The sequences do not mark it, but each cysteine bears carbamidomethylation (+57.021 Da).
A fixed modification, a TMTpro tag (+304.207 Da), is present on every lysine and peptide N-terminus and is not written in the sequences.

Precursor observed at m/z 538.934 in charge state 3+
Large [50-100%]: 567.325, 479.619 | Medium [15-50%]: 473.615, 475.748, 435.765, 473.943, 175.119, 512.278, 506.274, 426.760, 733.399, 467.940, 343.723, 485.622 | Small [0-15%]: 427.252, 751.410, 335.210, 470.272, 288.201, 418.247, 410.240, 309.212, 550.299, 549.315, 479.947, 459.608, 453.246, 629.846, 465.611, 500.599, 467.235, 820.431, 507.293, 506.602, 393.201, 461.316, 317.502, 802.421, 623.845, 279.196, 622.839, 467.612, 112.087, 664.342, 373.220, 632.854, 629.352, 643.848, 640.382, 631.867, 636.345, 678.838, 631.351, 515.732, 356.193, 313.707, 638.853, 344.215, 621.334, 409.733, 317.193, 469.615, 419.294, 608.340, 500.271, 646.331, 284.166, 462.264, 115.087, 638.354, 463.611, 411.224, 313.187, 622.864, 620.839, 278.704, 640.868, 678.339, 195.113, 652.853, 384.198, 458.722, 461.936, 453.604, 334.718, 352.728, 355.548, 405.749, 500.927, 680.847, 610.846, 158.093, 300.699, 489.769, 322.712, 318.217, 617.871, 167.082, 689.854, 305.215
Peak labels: {"112.087": "R-NH3 immonium", "158.093": "y1-NH3", "175.119": "y1", "284.166": "y5++", "300.699": "b2-NH3++", "305.215": "cleaved tag", "309.212": "b2++", "343.723": "b3-H3PO4++", "356.193": "y3-NH3", "373.220": "y3", "384.198": "b3-NH3++", "453.246": "y4-NH3", "461.316": "b1", "470.272": "y4", "475.748": "b5-H3PO4++", "506.274": "parent-H3PO4+++", "515.732": "b5-H2O++", "549.315": "y5-H2O", "550.299": "y5-NH3", "567.325": "y5", "621.334": "b8-H3PO4++", "636.345": "y6-H3PO4", "733.399": "y7-H3PO4"}
Likeliest peptide: RRS[+79.9663]PS[+79.9663]PPPTR
Match confidence: confident, 99%
Formula: C56[13C]7H110N20[15N]2O23P2
Intensity explained: 35%
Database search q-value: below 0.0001
Precursor neutral mass: 1613.780 Da
Order not shown by the fragments: S3-S5, P8-T9

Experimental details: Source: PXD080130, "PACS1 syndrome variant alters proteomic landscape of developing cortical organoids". Origin (species): Homo sapiens. Conditions of this sample: material: cortical organoids. Digested with trypsin. These are HCD spectra acquired on Orbitrap Fusion Lumos.